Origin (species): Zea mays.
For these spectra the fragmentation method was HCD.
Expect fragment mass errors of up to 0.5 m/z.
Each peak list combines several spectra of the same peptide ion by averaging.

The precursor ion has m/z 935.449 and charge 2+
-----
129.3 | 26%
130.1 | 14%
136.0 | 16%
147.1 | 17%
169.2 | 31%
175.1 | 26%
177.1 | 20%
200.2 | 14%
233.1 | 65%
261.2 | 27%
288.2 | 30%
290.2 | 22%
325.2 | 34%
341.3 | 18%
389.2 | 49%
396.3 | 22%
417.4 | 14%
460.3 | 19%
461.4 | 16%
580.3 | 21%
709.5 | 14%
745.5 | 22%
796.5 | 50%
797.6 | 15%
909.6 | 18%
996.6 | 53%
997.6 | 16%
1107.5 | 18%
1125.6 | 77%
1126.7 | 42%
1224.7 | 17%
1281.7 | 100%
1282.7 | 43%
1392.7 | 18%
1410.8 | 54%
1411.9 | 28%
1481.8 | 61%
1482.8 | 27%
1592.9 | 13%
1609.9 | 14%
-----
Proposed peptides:
#1 M[Oxidation]IQAEGVESLSEYELR, 99%
Modifications: oxidation on M1; Molecular formula: C79H128N20O30S; Calculated mass: 1868.8826 Da; Share of listed intensity explained: 79%
What each peak is: 1281.7 -> y11; 1125.6 -> y9; 233.1 -> a2; 1481.8 -> y13; 1410.8 -> y12; 996.6 -> y8; 796.5 -> y6; 389.2 -> b3; 1282.7 -> y11 M+1; 1126.7 -> y9 M+1; 288.2 -> y2; 1411.9 -> y12 M+1; 1482.8 -> y13 M+1; 261.2 -> b2; 175.1 -> y1; 745.5 -> b7; 580.3 -> y4; 460.3 -> b4; 909.6 -> y7; 1392.7 -> y12-H2O; 1224.7 -> y10; 997.6 -> y8 M+1; 136.0 -> immonium Y; 797.6 -> y6 M+1; 417.4 -> y3; 1609.9 -> y14; 709.5 -> y5; 1592.9 -> y14-NH3